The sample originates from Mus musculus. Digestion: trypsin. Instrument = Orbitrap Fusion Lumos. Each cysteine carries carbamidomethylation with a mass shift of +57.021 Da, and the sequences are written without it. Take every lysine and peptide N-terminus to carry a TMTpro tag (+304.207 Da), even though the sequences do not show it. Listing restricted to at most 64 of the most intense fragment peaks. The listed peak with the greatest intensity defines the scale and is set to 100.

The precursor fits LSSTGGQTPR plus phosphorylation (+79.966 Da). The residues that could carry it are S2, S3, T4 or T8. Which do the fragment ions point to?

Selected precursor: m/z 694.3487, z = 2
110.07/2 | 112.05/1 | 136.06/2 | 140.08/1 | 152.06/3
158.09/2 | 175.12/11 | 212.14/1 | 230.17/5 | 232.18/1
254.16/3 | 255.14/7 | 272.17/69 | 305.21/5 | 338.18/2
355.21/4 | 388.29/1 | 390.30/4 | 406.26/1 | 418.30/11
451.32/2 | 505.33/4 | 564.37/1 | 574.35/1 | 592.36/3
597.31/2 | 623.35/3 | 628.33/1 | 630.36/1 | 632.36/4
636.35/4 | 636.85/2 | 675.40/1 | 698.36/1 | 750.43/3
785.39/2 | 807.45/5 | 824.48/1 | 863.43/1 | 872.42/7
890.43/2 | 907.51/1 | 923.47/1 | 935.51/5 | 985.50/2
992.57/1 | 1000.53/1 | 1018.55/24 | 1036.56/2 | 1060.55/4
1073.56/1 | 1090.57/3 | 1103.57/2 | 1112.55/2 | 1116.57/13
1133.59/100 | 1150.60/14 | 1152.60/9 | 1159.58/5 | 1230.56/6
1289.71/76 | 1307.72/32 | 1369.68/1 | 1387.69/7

What is seen for b5 at 750.43, b6 at 807.45 and b7 at 935.51 fits T8 and does not fit T4. The ions b5 at 750.43, b6 at 807.45 and b7 at 935.51 fit T8 and not S3. With the modification on T8 there is a fit to b2 at 505.33, b6 at 807.45 and b7 at 935.51; with it on S2 there is not. The modified residue is T8: LSSTGGQT(ph)PR.

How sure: almost certain, 99%
Fragment assignments:
- y1-NH3, 158.09
- y1, 175.12
- y2-H2O, 254.16
- y2-NH3, 255.14
- y2, 272.17
- tag ion, 305.21
- y3-H3PO4, 355.21
- a1, 390.30
- b1, 418.30
- b2, 505.33
- a3, 564.37
- b3-H2O, 574.35
- b3, 592.36
- y6-H3PO4, 597.31
- b4-H2O, 675.40
- y7-H3PO4, 698.36
- b5, 750.43
- y8-H3PO4, 785.39
- b6, 807.45
- y9-H3PO4, 872.42
- a7, 907.51
- b7, 935.51
- b8-H3PO4, 1018.55
- prec, 1387.69